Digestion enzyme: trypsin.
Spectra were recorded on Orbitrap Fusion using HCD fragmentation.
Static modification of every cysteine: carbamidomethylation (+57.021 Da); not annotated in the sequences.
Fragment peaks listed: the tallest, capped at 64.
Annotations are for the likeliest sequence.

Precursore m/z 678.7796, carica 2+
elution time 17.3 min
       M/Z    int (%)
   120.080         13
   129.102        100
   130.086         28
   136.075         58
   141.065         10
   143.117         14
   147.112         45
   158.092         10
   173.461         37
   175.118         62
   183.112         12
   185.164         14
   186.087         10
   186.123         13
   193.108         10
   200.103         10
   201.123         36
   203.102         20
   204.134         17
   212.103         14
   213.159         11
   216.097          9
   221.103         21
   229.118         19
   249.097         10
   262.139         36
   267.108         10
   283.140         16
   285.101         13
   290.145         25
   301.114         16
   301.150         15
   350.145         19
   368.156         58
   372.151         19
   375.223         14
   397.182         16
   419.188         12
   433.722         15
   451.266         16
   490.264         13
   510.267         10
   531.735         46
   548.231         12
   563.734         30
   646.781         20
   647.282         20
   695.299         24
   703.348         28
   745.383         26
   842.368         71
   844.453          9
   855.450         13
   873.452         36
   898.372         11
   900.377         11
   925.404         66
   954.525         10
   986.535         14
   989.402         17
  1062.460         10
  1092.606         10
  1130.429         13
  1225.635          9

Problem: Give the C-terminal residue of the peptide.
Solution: Arginine, written R.

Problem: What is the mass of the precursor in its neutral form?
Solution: 1355.545 Da; that is (m/z − 1.00728) times 2.

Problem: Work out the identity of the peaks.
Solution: F immonium 120.080, y_1-NH3 158.092, y_1 175.118, a_2 203.102, y_2 290.145, b_3-H2O 350.145, b_3 368.156, y_3 419.188, y_8-CH4SO++ 531.735, y_4 548.231, y_8++ 563.734, precursor-CH4SO++ 646.781, precursor-CH4SO++ iso1 647.282, y_5 695.299, y_6 842.368, y_7-CH4SO 925.404, y_7 989.402, y_8-CH4SO 1062.460

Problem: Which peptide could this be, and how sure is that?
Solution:
1. TEHM(ox)FFEEDR, 99%
Probable second peptide in the scan: DGQAIGIGAGQQSR/2 at m/z 679.34, with b_3 301.114, b_4 372.151, y_7 703.348, y_9 873.452, y_10 986.535